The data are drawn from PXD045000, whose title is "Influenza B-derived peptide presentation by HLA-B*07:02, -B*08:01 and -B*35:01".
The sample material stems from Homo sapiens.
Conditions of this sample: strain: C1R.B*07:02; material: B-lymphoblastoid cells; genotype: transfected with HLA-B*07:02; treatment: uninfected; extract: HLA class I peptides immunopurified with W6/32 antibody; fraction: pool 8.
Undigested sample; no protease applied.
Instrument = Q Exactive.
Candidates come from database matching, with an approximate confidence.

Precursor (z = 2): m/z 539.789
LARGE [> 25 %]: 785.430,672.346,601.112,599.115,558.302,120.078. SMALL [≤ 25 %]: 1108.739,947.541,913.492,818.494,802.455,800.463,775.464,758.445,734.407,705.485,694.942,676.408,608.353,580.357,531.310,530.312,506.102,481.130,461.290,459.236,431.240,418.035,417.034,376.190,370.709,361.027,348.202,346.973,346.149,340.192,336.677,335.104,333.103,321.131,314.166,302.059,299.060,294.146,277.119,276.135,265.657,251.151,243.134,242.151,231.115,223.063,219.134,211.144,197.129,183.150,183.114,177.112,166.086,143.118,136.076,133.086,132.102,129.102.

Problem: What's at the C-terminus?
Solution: That is phenylalanine (F).

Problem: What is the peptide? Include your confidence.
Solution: [Gln->pyro-Glu]-QPHLVNIQF (prob. 0.99)

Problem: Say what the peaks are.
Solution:
ion	m/z
y1	166.09
y2	294.15
b3	346.15
b4	459.24
b5	558.30
b6	672.35
b6^2+	336.68
b7	785.43
b8	913.49
y2-H2O	276.14
y2-NH3	277.12
a4	431.24
a5	530.31
int. PHL	348.20
imm. F	120.08

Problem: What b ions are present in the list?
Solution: b3, b4, b5, b6, b7 and b8.